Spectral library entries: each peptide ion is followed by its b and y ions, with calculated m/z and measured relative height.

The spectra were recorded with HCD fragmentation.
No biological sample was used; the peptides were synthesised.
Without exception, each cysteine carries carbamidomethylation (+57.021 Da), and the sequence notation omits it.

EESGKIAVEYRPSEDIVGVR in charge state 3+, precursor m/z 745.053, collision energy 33
175.12 = 0.15 y1+
259.09 = 0.10 b2+
486.26 = 0.03 y9++
531.24 = 0.04 b5+
543.36 = 0.15 y5+
564.31 = 0.04 y10++
644.33 = 0.07 b6+
645.84 = 0.38 y11++
710.36 = 0.18 y12++
715.36 = 0.03 b7+
759.90 = 0.23 y13++
795.42 = 1.00 y14++
851.96 = 0.83 y15++
916.01 = 0.07 y16++
943.47 = 0.03 b9+
944.52 = 0.17 y17++
971.52 = 0.14 y9+
980.49 = 0.04 b18++
988.03 = 0.29 y18++

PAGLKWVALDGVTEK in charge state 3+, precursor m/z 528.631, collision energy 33
147.11 = 0.30 y1+
169.10 = 0.39 b2+
226.12 = 0.24 b3+
234.15 = 0.02 b5++
276.16 = 0.13 y2+
327.19 = 0.27 b6++
339.20 = 0.30 b4+
376.73 = 0.20 b7++
377.20 = 0.56 y3+
381.21 = 0.03 y7++
412.24 = 0.13 b8++
467.30 = 0.22 b5+
468.79 = 0.02 b9++
526.30 = 0.04 b10++
533.29 = 0.73 y5+
554.81 = 0.05 b11++
559.30 = 0.04 y10++
623.35 = 0.12 y11++
648.32 = 0.92 y6+
653.38 = 0.21 b6+
654.87 = 0.02 b13++
708.40 = 0.08 y13++
743.92 = 0.27 y14++
752.45 = 0.11 b7+
761.40 = 0.64 y7+
823.48 = 0.25 b8+
832.44 = 1.00 y8+
931.51 = 0.37 y9+
936.57 = 0.02 b9+
1108.61 = 0.03 b11+
1117.59 = 0.27 y10+

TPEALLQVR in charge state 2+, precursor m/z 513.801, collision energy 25
175.12 = 0.05 y1+
199.11 = 0.20 b2+
258.17 = 0.01 y4++
274.19 = 0.07 y2+
314.71 = 0.01 y5++
328.15 = 0.11 b3+
399.19 = 0.12 b4+
402.25 = 0.17 y3+
414.75 = 0.02 y7++
463.28 = 1.00 y8++
512.27 = 0.10 b5+
515.33 = 0.32 y4+
625.36 = 0.03 b6+
628.41 = 0.25 y5+
699.45 = 0.30 y6+
753.41 = 0.02 b7+
828.49 = 0.36 y7+
852.48 = 0.02 b8+
925.55 = 0.04 y8+

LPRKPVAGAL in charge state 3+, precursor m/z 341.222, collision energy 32
132.10 = 1.00 y1+
203.14 = 0.07 y2+
211.14 = 0.04 b2+
248.17 = 0.01 b4++
296.70 = 0.06 b5++
367.25 = 0.24 b3+
381.75 = 0.03 b7++
410.26 = 0.10 b8++
445.78 = 0.05 b9++
495.34 = 0.27 b4+
592.39 = 0.04 b5+
691.46 = 0.11 b6+
762.50 = 0.06 b7+
819.52 = 0.10 b8+

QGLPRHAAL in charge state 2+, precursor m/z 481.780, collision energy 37
132.10 = 0.28 y1+
186.09 = 0.27 b2+
203.14 = 0.18 y2+
299.17 = 0.14 b3+
332.70 = 0.09 y6++
345.20 = 0.07 b6++
380.71 = 0.04 b7++
411.24 = 0.05 y4+
416.23 = 0.24 b8++
552.33 = 0.09 b5+
567.34 = 0.09 y5+
664.39 = 1.00 y6+
689.38 = 0.09 b6+
760.42 = 0.04 b7+
777.47 = 0.15 y7+
834.49 = 0.27 y8+

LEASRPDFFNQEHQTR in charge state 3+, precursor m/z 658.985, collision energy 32
175.12 = 0.13 y1+
243.13 = 0.37 b2+
271.15 = 0.19 y4++
276.17 = 0.11 y2+
314.17 = 0.02 b3+
335.67 = 0.03 y5++
385.20 = 0.03 b7++
399.70 = 0.03 y6++
404.23 = 0.24 y3+
456.72 = 0.08 y7++
458.73 = 0.04 b8++
530.25 = 0.05 y8++
532.26 = 0.04 b9++
541.28 = 0.58 y4+
557.30 = 0.10 b5+
589.29 = 0.06 b10++
603.79 = 0.07 y9++
653.31 = 0.39 b11++
670.33 = 0.34 y5+
709.83 = 0.08 y11++
769.38 = 0.33 b7+
786.37 = 0.05 b13++
787.88 = 0.03 y12++
798.39 = 0.24 y6+
831.39 = 0.14 y13++
850.39 = 0.06 b14++
866.91 = 1.00 y14++
900.92 = 0.02 b15++
912.43 = 0.22 y7+
916.45 = 0.33 b8+
931.43 = 0.71 y15++
1059.50 = 0.04 y8+
1063.52 = 0.17 b9+
1177.56 = 0.15 b10+
1206.57 = 0.05 y9+
1305.62 = 0.04 b11+
1418.64 = 0.05 y11+
1434.66 = 0.08 b12+

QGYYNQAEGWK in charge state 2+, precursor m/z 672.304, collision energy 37
147.11 = 0.73 y1+
186.09 = 0.43 b2+
333.19 = 0.37 y2+
349.15 = 0.40 b3+
390.21 = 1.00 y3+
512.21 = 0.02 b4+
519.26 = 0.54 y4+
590.29 = 0.67 y5+
626.26 = 0.06 b5+
718.35 = 0.27 y6+
832.39 = 0.60 y7+
995.46 = 0.35 y8+
1158.52 = 0.09 y9+
1197.50 = 0.02 b10+
1215.54 = 0.09 y10+

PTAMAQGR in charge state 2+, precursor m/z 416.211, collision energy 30
175.12 = 0.11 y1+
199.11 = 0.18 b2+
232.14 = 0.03 y2+
270.14 = 0.10 b3+
360.20 = 0.04 y3+
431.24 = 0.24 y4+
562.28 = 0.36 y5+
633.31 = 1.00 y6+
734.36 = 0.92 y7+

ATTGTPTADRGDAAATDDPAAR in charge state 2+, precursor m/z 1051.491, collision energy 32
175.12 = 0.06 y1+
246.16 = 0.01 y2+
317.19 = 0.01 y3+
414.25 = 1.00 y4+
432.21 = 0.01 b5+
529.27 = 0.12 y5+
643.80 = 0.08 b14++
643.81 = 0.08 y13++
644.30 = 0.05 y6+
745.35 = 0.01 y7+
816.37 = 0.01 b9+
816.38 = 0.01 y8+
835.89 = 0.01 y17++
887.42 = 0.01 y9+
958.46 = 0.07 y10+
972.47 = 0.01 b10+
1029.50 = 0.07 b11+
1130.51 = 0.02 y12+
1144.52 = 0.08 b12+
1286.60 = 0.01 b14+
1286.61 = 0.01 y13+
1573.71 = 0.08 b17+
1573.72 = 0.08 y16+
1688.74 = 0.32 b18+
1927.86 = 0.01 b21+

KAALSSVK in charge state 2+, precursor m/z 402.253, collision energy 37
147.11 = 1.00 y1+
200.14 = 0.10 b2+
246.18 = 0.20 y2+
271.18 = 0.08 b3+
333.21 = 0.16 y3+
420.25 = 0.28 y4+
533.33 = 0.09 y5+
604.37 = 0.24 y6+
675.40 = 0.44 y7+

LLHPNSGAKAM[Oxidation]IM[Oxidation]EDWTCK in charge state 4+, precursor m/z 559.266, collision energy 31
147.11 = 0.35 y1+
227.18 = 0.12 b2+
307.14 = 0.63 y2+
331.68 = 0.05 b6++
364.23 = 1.00 b3+
379.53 = 0.25 b11+++
408.19 = 0.59 y3+
466.24 = 0.08 b13+++
493.19 = 0.06 y7++
495.28 = 0.10 b10++
509.25 = 0.06 b14+++
568.80 = 0.83 b11++
575.33 = 0.06 b5+
594.27 = 0.72 y4+
624.28 = 0.11 y16+++
625.34 = 0.76 b12++
643.31 = 0.13 b17+++
669.96 = 0.20 y17+++
698.86 = 0.12 b13++
707.66 = 0.08 y18+++
709.30 = 0.49 y5+
763.38 = 0.09 b14++
786.85 = 0.10 y13++
790.42 = 0.14 b8+
820.89 = 0.13 b15++
830.36 = 0.07 y14++
838.34 = 0.66 y6+
935.91 = 0.22 y16++
985.38 = 0.11 y7+